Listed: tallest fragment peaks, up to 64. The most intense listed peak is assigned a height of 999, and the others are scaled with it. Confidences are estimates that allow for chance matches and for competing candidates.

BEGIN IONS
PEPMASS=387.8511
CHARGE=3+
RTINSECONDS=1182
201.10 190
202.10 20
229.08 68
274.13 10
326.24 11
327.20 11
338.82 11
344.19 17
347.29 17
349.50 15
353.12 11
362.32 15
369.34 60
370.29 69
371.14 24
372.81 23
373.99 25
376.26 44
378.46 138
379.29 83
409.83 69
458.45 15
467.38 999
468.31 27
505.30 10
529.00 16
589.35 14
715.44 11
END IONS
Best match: DIDAAEDREK (very strong)
Modified residues: none | Formula: C46H76N14O21 | Calculated mass: 1160.5309 Da | Share of listed intensity explained: 67% | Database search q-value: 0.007 | Precursor neutral mass: 1160.531 Da
Annotation:
* 201.10 = a2
* 229.08 = b2
* 373.99 = y6²⁺
* 409.83 = y7²⁺
* 467.38 = y8²⁺

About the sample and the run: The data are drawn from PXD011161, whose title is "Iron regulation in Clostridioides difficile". Species sampled: Clostridioides difficile 050-P50-2011. The sample: material: cells (cytoplasmic proteome); genotype: wild type; treatment: high iron; dose: 15 µM iron; time: exponential growth phase; medium: Clostridium difficile minimal medium (CDMM). The proteins were cleaved with trypsin. Data were collected with CID fragmentation on LTQ Orbitrap Elite. Fragments were measured at unit resolution, so match them within 0.5 m/z.